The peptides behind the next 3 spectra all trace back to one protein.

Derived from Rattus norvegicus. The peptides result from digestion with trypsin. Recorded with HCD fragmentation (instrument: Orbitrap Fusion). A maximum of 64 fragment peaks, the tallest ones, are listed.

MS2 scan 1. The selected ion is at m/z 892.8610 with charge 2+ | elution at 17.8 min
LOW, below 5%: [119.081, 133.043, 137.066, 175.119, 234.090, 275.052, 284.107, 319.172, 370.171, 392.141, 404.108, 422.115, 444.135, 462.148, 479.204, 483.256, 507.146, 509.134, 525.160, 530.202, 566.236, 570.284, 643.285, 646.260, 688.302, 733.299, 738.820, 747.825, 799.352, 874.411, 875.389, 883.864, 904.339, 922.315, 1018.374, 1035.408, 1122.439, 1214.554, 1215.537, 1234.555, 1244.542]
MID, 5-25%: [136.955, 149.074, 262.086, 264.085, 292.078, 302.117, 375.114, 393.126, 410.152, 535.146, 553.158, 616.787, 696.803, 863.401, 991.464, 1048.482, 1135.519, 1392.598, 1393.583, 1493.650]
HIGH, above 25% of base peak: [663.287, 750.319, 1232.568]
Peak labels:
immonium C(cam): 133.043
y1: 175.119
internal-C(cam)T-CO: 234.090
internal-C(cam)T: 262.086
a2: 264.085
b2: 292.078
y3: 319.172
internal-PSGQ: 370.171
b3-H2O: 375.114
b3: 393.126
internal-C(cam)TC(cam)-H2O: 404.108
internal-C(cam)TC(cam): 422.115
y4: 479.204
internal-PSGQI: 483.256
a4: 525.160
b4-H2O: 535.146
b4: 553.158
y5: 566.236
internal-PSGQIS: 570.284
y12++: 616.787
y6-NH3: 646.260
y6: 663.287
y13++: 696.803
y7-NH3: 733.299
y14-NH3++: 738.820
y7: 750.319
y8: 863.401
prec-H2O++: 883.864
b8: 922.315
y9: 991.464
b9-NH3: 1018.374
b9: 1035.408
y10: 1048.482
b10: 1122.439
y11: 1135.519
y12-H2O: 1214.554
y12-NH3: 1215.537
y12: 1232.568
y13: 1392.598
y14: 1493.650
First choice: MC(cam)TC(cam)PSGQISPSC(cam)GSR
Est. probability: 0.99

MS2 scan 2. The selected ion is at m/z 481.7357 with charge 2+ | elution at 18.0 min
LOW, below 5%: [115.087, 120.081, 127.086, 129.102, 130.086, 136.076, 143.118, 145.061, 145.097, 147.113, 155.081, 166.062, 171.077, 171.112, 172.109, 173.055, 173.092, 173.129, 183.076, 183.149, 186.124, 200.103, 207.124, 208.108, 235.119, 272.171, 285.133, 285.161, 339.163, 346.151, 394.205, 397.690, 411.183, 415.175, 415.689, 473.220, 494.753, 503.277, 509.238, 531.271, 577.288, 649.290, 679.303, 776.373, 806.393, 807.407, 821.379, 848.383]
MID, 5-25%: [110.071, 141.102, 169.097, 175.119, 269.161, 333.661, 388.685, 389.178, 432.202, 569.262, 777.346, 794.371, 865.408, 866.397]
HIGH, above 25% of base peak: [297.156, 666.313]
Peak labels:
immonium H: 110.071
a2: 141.102
b2: 169.097
internal-AQ-CO: 172.109
y1: 175.119
internal-AQ: 200.103
internal-PH-CO: 207.124
internal-PH: 235.119
a3: 269.161
y4++: 285.133
b3: 297.156
y5++: 333.661
y6-NH3++: 389.178
b4: 394.205
y6++: 397.690
y3-NH3: 415.175
y3: 432.202
prec-NH3++: 473.220
b5: 531.271
y4: 569.262
y5-NH3: 649.290
y5: 666.313
y6-NH3: 777.346
y6: 794.371
y7-NH3: 848.383
y7: 865.408
First choice: PAQPHPC(cam)R
Est. probability: 0.99

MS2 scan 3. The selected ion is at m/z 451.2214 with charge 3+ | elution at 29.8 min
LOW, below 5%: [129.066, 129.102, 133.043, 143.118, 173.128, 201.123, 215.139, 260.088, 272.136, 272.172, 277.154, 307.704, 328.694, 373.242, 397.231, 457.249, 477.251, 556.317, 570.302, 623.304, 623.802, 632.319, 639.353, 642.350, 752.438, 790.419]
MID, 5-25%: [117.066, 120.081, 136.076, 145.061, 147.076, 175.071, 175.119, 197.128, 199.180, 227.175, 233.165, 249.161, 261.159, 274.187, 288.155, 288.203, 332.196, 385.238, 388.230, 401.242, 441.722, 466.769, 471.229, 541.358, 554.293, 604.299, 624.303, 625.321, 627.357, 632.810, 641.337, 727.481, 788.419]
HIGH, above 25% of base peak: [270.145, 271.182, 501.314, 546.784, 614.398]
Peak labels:
a2: 117.066
immonium C(cam): 133.043
immonium Y: 136.076
b2: 145.061
y1: 175.119
b3: 260.088
y4++: 271.182
y2: 272.172
y5++: 328.694
y6++: 385.238
y7++: 466.769
y4: 541.358
y8++: 546.784
y9++: 604.299
y10-H2O++: 623.802
y10-NH3++: 624.303
y10++: 632.810
y5-NH3: 639.353
y6-NH3: 752.438
First choice: SGN(deam)C(cam)YLDIRPR
Est. probability: 0.90

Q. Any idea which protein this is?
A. Fibrillin-1 (Fbn1, A6HPX0).